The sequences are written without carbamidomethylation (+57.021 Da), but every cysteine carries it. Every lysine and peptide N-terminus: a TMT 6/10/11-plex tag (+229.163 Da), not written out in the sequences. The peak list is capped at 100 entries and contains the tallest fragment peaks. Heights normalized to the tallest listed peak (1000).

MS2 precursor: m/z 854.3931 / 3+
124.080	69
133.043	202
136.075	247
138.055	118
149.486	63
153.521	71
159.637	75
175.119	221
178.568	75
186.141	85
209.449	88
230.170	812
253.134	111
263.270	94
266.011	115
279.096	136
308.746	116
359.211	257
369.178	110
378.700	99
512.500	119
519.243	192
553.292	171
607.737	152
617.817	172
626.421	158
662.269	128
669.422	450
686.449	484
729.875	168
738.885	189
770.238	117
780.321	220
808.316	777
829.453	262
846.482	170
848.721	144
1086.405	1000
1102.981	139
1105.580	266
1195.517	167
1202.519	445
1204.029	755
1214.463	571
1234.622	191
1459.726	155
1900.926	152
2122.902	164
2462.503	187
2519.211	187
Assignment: ECCEYDQIECVCPGKR (confidence 99%)
Elemental formula: C99[13C]8H171N27[15N]2O35S4
Monoisotopic mass: 2560.1584 Da
Explained intensity: 61%
Backbone bonds with an ion: 10 of 15
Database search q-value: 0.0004
Protein: Inactive serine protease PAMR1 (PAMR1, Q6UXH9)
Precursor neutral mass: 2560.157 Da
Annotated peaks:
imm(C(cam)): 133.043
imm(Y): 136.075
y1: 175.119
tag ion: 230.170
internal-YD: 279.096
b1: 359.211
b2: 519.243
y7(2+): 553.292
y8(2+): 617.817
y4-NH3: 669.422
y4: 686.449
y10-NH3(2+): 729.875
a4: 780.321
b4: 808.316
y5-NH3: 829.453
y5: 846.482
parent-NH3(3+): 848.721
b6: 1086.405
y7: 1105.580
b7: 1214.463
y8: 1234.622

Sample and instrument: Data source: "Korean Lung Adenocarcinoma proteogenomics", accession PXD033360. Sample organism: Homo sapiens. Recorded for this sample: material: lung tissue; clinical group: never-smoker lung adenocarcinoma without EGFR or ALK alteration; extract: tryptic peptides, high-pH reversed-phase fraction, global proteome; fraction: 16. For digestion, trypsin was used. Acquisition: HCD on Q Exactive.